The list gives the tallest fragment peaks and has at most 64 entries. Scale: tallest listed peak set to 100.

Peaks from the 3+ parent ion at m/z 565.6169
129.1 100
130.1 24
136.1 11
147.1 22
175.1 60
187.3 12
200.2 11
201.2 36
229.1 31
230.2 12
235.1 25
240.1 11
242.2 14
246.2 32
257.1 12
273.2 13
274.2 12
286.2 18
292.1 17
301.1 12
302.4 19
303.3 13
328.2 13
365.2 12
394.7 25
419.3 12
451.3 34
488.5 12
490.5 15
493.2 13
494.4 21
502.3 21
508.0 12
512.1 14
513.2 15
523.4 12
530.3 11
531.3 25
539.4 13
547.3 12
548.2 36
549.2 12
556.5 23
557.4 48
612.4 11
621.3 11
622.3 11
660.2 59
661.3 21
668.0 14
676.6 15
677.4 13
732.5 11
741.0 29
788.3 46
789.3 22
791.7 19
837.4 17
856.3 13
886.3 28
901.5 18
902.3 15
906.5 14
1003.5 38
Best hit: LTKEEQESEQKW(+3.99)R (very likely)
Modifications: oxidation to kynurenine on W12
Theoretical neutral mass: 1693.8271 Da
Explained intensity: 17%
Bonds covered: 9 of 12
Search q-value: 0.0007
From protein: Glucans biosynthesis glucosyltransferase H (mdoH, P62518)
Residues: 119-131
Measured neutral mass: 1693.829 Da
Residues whose order the peaks leave open: K3-E4, Q6-E7, S8-E9
Annotation: y1 (175.1), y2 (365.2), y3 (493.2), y4 (621.3), y6 (837.4), y6(2+) (419.3), y8(2+) (548.2), y9(2+) (612.4), y11(2+) (741.0), y12(2+) (791.7), b5(2+) (301.1)

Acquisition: Source organism: Escherichia coli. Clinical Escherichia coli and Klebsiella pneumoniae isolates were profiled by whole genome sequencing, broth microdilution susceptibility testing and shotgun proteomics to see which antimicrobial resistance proteins can be detected by LC-MS/MS and explain resistance to beta-lactams, aminoglycosides and fluoroquinolones. Protein abundances, including porins, were compared between resistant and susceptible isolates. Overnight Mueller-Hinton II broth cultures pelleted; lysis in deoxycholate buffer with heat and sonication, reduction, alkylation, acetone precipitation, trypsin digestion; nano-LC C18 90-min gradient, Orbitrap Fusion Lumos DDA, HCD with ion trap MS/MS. Sample conditions: material: cell pellet; medium: Mueller-Hinton II broth; time: overnight culture. Digestion was done with trypsin. Acquired on Orbitrap Fusion Lumos with HCD. Fragment tolerance: 0.5 m/z.